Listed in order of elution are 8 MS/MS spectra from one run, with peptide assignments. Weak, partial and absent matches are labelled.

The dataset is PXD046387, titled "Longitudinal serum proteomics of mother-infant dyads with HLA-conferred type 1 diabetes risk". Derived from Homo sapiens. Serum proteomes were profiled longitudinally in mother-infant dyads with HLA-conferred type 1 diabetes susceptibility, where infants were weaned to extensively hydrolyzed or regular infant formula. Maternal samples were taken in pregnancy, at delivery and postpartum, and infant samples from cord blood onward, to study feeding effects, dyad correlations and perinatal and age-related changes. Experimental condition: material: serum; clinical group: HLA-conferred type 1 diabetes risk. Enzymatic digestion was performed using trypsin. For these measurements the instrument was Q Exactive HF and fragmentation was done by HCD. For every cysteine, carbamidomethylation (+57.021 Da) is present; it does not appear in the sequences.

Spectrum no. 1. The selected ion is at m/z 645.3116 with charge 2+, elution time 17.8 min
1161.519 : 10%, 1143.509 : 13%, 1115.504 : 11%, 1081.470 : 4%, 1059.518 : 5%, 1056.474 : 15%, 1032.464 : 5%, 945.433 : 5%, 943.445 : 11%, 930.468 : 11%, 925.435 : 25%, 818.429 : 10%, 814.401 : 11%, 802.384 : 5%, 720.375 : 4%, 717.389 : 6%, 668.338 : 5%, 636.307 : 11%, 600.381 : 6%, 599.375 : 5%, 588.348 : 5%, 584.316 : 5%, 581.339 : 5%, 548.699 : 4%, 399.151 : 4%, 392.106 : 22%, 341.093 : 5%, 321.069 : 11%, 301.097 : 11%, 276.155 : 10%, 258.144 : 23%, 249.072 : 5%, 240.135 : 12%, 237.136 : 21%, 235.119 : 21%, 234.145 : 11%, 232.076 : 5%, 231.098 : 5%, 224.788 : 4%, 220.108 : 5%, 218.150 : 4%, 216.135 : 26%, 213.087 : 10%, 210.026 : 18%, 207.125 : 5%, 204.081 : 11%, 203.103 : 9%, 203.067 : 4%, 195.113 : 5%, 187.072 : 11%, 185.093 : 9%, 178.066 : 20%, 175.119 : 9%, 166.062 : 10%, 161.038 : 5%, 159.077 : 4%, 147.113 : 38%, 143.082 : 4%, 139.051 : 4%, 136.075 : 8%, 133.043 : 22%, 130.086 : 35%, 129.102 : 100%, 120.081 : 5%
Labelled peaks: none made
Candidate sequences: no reliable match

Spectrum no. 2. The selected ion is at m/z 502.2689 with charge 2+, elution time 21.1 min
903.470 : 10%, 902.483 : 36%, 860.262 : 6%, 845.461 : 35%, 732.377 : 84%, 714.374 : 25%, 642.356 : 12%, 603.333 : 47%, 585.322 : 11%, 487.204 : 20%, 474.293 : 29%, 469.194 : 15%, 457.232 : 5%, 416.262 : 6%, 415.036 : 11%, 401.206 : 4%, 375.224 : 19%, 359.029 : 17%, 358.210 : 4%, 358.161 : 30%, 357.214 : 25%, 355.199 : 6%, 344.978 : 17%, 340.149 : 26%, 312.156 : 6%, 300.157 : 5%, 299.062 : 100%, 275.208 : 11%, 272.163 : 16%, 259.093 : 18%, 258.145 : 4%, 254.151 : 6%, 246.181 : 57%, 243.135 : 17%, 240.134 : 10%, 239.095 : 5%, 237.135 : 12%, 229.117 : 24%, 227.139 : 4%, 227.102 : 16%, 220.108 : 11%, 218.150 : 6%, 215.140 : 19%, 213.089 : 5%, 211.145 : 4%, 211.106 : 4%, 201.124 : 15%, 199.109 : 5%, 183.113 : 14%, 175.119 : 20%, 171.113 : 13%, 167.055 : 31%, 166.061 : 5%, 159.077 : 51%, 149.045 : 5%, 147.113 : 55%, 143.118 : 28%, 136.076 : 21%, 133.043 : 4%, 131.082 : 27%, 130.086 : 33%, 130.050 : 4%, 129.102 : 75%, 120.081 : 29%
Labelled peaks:
147.113  y1
246.181  y2
375.224  y3
474.293  y4
603.333  y5
732.377  y6
845.461  y7
902.483  y8
159.077  b2
272.163  b3
401.206  b4
129.102  y1-18
130.086  y1-17
357.214  y3-18
585.322  y5-18
714.374  y6-18
254.151  b3-18
131.082  a2
143.118  internal GL-28
171.113  internal GL
201.124  internal EV-28
211.106  internal EV-18
215.140  internal LQ[Deamidated]-28
229.117  internal EV
243.135  internal LQ[Deamidated]
259.093  internal Q[Deamidated]E
300.157  internal GLQ[Deamidated]
340.149  internal Q[Deamidated]EV-18
358.161  internal Q[Deamidated]EV
457.232  internal EVEV
487.204  internal Q[Deamidated]EVE
Candidate sequences:
* TGLQ[Deamidated]EVEVK 99%
Modifications: deamidation on Q4
Protein: Complement C3 (C3, P01024)

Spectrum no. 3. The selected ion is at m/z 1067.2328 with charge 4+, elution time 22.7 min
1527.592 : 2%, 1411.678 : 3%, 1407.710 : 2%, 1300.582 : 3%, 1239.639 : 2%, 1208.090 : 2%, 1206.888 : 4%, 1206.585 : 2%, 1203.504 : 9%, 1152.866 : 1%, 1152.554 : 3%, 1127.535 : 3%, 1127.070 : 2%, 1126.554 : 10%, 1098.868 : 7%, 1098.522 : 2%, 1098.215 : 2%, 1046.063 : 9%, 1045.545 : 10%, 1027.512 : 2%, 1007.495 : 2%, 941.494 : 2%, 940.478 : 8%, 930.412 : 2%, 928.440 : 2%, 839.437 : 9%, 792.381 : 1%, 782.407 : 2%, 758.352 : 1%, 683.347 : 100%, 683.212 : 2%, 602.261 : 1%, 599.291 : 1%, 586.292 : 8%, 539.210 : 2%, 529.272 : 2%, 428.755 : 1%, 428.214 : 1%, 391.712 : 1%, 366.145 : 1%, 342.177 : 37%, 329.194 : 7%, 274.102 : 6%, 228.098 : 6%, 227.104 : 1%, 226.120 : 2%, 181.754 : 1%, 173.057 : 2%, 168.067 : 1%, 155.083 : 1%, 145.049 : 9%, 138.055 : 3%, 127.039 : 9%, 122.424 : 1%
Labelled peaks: none made
Candidate sequences: unidentified

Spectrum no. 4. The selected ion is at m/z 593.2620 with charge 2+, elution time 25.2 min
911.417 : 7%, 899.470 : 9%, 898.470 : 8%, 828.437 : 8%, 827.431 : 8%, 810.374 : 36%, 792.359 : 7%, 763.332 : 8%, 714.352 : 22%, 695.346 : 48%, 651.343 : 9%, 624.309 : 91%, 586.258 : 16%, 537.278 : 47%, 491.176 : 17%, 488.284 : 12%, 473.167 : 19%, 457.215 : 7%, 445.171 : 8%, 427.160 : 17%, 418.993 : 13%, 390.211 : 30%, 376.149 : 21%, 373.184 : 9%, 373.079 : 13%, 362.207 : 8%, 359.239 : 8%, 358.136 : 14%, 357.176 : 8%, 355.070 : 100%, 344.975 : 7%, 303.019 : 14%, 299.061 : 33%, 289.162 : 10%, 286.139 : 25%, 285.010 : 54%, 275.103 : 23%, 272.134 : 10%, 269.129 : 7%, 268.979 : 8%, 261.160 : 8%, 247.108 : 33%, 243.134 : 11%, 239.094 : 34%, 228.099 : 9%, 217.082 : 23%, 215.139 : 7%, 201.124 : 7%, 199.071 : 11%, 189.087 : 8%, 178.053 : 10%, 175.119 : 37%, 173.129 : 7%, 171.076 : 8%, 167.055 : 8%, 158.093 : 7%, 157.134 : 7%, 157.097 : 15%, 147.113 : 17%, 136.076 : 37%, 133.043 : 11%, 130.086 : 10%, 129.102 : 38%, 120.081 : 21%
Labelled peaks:
175.119  y1
289.162  y2
390.211  y3
537.278  y4
624.309  y5
695.346  y6
810.374  y7
911.417  y8
275.103  b2
376.149  b3
491.176  b4
158.093  y1-17
272.134  y2-17
373.184  y3-17
792.359  y7-18
358.136  b3-18
473.167  b4-18
247.108  a2
189.087  internal TD-28
199.071  internal TD-18
217.082  internal TD
120.081  imm. F
136.076  imm. Y
Candidate sequences:
* [Glu->pyro-Glu]-EYTDASFTNR 75%

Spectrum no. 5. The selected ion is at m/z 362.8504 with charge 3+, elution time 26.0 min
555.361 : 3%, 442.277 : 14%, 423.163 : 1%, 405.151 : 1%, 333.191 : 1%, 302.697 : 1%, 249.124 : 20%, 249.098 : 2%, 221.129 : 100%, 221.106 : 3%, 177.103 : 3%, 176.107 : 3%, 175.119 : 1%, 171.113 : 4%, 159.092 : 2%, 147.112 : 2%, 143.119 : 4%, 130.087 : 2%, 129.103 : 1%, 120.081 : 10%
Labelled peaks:
147.112  y1
333.191  y2
249.098  b2
423.163  b4
129.103  y1-18
130.087  y1-17
405.151  b4-18
221.106  a2
120.081  imm. F
159.092  imm. W
Candidate sequences:
* [Glu->pyro-Glu]-EHSSLAFWK 35%

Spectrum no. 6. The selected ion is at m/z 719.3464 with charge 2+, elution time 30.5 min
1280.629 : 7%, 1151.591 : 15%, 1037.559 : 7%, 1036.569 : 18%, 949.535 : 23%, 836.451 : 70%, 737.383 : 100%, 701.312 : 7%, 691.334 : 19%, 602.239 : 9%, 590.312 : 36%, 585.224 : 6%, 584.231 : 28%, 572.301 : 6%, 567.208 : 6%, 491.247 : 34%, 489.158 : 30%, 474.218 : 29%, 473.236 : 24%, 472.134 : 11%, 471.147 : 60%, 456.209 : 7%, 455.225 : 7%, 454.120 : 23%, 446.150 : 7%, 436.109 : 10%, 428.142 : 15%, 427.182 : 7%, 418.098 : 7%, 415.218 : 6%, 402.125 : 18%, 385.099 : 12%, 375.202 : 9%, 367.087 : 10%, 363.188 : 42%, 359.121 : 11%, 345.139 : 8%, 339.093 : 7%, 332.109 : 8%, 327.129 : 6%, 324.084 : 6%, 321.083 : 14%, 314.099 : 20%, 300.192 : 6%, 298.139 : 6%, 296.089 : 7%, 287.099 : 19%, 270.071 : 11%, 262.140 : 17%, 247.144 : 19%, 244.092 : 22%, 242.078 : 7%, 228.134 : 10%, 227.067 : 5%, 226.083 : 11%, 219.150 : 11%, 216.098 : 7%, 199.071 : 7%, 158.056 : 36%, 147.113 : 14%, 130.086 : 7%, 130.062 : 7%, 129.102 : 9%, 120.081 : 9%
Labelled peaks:
147.113  y1
262.140  y2
363.188  y3
491.247  y4
590.312  y5
737.383  y6
836.451  y7
949.535  y8
1036.569  y9
1151.591  y10
1280.629  y11
158.056  b1
287.099  b2
402.125  b3
489.158  b4
602.239  b5
701.312  b6
129.102  y1-18
130.086  y1-17
473.236  y4-18
474.218  y4-17
572.301  y5-18
270.071  b2-17
385.099  b3-17
471.147  b4-18
472.134  b4-17
584.231  b5-18
130.062  a1
219.150  internal VF-28
228.134  internal VQ
247.144  internal VF
300.192  internal SLV
314.099  internal EDS-18
327.129  internal QTD-18
332.109  internal EDS
345.139  internal QTD
375.202  internal FVQ
415.218  internal DSLV
120.081  imm. F
Candidate sequences:
* [Carbamyl]-NEDSLVFVQTDK 90%
Modifications: carbamylation on the N-terminus
Protein: Alpha-2-macroglobulin (A2M, P01023)

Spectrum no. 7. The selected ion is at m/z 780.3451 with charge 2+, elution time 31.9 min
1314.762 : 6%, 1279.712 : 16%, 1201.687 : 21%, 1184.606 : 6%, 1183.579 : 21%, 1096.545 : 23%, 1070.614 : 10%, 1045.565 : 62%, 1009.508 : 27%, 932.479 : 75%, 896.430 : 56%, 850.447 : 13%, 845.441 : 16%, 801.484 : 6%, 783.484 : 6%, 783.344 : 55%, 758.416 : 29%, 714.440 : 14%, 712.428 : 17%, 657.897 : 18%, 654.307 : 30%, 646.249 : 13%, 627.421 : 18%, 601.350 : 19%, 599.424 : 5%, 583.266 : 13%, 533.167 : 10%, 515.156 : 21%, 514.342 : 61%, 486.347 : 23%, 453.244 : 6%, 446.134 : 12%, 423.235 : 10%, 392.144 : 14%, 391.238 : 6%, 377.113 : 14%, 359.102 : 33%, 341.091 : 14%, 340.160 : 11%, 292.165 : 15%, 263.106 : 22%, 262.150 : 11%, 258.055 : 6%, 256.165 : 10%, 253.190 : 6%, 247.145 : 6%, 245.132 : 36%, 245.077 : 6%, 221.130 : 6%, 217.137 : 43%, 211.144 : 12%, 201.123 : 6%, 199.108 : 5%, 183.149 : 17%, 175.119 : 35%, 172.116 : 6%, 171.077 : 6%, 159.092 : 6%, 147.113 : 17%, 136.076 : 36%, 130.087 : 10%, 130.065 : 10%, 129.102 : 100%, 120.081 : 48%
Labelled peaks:
175.119  y1
423.235  y3
583.266  y4
654.307  y5
783.344  y6
896.430  y7
1009.508  y8
1096.545  y9
1183.579  y10
377.113  b3
258.055  b2-18
359.102  b3-18
446.134  b4-18
533.167  b5-18
646.249  b6-18
120.081  imm. F
Candidate sequences:
* CS[Formyl]TSSLLEACTFR 55%
* [Formyl]-CSTSSLLEACTFR 35%
Positional isomers that this scan does not fully resolve.
Protein: Serotransferrin (TF, P02787)

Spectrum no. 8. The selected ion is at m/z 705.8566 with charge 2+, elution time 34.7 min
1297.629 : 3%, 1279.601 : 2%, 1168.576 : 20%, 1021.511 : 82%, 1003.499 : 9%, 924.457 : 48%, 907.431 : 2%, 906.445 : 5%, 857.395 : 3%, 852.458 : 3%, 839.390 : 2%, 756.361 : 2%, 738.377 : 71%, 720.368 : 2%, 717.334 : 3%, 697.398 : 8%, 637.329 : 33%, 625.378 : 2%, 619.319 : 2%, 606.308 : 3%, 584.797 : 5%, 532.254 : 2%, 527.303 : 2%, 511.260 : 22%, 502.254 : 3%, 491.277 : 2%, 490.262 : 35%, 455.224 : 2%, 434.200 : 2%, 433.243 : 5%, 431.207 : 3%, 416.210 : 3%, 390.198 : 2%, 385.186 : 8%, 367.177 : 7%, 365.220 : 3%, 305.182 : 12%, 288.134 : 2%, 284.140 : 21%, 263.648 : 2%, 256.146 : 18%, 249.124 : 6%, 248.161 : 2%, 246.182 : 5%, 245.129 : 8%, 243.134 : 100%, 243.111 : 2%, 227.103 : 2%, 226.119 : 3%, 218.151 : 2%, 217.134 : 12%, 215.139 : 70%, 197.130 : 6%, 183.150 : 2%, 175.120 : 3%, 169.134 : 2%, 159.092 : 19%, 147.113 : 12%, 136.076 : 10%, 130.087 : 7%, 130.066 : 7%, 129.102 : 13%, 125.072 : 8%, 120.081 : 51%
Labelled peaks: none made
Candidate sequences: no confident match